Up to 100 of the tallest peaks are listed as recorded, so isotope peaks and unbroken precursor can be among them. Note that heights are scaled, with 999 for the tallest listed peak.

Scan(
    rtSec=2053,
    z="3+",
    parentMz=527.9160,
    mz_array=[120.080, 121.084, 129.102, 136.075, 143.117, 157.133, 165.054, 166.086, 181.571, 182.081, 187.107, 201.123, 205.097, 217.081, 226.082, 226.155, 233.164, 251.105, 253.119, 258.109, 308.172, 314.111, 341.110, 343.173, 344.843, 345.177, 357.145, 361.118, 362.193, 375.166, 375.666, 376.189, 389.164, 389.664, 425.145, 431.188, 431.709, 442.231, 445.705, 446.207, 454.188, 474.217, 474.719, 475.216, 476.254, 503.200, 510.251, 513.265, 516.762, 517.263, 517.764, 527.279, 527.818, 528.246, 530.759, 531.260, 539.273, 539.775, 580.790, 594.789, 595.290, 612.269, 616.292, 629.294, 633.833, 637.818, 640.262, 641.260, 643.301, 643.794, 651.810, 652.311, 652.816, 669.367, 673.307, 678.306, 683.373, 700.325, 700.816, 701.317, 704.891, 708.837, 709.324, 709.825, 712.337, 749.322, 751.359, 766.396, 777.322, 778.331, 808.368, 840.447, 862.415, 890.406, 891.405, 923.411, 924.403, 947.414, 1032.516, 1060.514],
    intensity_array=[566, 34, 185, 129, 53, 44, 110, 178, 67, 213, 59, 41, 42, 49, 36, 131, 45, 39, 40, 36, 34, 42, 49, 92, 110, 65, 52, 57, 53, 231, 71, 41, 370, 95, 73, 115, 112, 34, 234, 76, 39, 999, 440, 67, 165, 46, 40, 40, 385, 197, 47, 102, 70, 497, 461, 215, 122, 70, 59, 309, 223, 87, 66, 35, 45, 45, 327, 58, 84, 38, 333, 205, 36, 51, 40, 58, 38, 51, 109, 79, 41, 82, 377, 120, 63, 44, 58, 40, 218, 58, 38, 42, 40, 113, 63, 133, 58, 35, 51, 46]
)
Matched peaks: imm(F) = 120.080, imm(F) isotope = 121.084, y1 = 166.086, int. HLG = 308.172, b3 = 343.173, b6^2+ = 389.164, b6^2+ isotope = 389.664, b7^2+ = 445.705, b7^2+ isotope = 446.207, b8^2+ = 474.217, b8^2+ isotope = 474.719, b8^2+ 2nd isotope = 475.216, b4 = 503.200, b9^2+ = 530.759, b9^2+ isotope = 531.260, b10^2+ = 594.789, b10^2+ isotope = 595.290, a5 = 612.269, b5 = 640.262, b5 isotope = 641.260, b11-NH3^2+ = 643.301, b11^2+ = 651.810, b11^2+ isotope = 652.311, b11^2+ 2nd isotope = 652.816, b12-NH3^2+ = 700.325, b12^2+ = 708.837, a6 = 749.322, b6 = 777.322, b6 isotope = 778.331, a7 = 862.415, b7 = 890.406, b7 isotope = 891.405, a9 = 1032.516, b9 = 1060.514
Potential peptides:
#1 ARDC(cam)HHLGIQNNF - 99%
Modified residues: carbamidomethylation on C4
Calculated monoisotopic mass: 1580.7266 Da
Mass error: -0.3 ppm
Matched intensity: 52%
Bonds covered: 10 of 12
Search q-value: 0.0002
From protein: Deoxynucleoside triphosphate triphosphohydrolase SAMHD1 (SAMHD1, Q9Y3Z3)
Residues: 317-329
Taxon: Homo sapiens
Precursor neutral mass: 1580.726 Da

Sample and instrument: The sample material stems from Homo sapiens. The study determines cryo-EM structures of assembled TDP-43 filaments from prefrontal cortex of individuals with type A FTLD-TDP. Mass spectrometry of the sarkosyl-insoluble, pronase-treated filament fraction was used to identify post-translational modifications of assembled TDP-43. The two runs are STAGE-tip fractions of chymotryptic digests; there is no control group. Peptides were generated by digestion with chymotrypsin. Instrument used: Orbitrap Eclipse. Fragmentation used: HCD.